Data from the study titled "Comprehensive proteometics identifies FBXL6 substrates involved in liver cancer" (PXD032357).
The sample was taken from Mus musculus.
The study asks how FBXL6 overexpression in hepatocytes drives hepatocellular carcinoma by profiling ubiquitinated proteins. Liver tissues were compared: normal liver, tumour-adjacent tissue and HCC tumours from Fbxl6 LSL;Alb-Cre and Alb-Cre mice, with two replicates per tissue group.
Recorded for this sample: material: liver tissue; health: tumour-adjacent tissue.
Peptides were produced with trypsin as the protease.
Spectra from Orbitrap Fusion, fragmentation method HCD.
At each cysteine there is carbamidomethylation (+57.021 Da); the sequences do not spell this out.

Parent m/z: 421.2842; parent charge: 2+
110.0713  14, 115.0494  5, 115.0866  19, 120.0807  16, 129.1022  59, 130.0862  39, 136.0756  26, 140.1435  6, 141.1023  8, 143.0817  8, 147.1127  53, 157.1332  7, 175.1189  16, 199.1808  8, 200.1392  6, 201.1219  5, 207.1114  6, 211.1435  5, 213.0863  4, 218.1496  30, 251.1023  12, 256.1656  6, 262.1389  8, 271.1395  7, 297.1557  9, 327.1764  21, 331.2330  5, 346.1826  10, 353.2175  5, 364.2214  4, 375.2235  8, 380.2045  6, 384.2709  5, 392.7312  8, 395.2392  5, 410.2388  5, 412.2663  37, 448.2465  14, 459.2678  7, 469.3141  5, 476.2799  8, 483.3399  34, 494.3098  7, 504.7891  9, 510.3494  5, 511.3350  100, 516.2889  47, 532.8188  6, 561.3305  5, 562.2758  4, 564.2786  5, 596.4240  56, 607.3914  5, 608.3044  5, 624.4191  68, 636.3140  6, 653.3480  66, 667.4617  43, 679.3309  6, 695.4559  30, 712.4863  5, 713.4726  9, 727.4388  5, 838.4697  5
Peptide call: RGVVVLAK, probability 0.95
Modified residues: none
Chemical formula: C38H72N12O9
Calculated monoisotopic mass: 840.5545 Da
Termini: one end was not made by the enzyme
Order taken from the database: R1-V4
Ions assigned:
y1 147.1127
y2 218.1496
y3 331.2330
b4 412.2663
b5 511.3350
b6 624.4191
b7 695.4559
y1-H2O 129.1022
y1-NH3 130.0862
y2-H2O 200.1392
y2-NH3 201.1219
b4-NH3 395.2392
b5-NH3 494.3098
b6-NH3 607.3914
a4 384.2709
a5 483.3399
a6 596.4240
a7 667.4617
int GVV 256.1656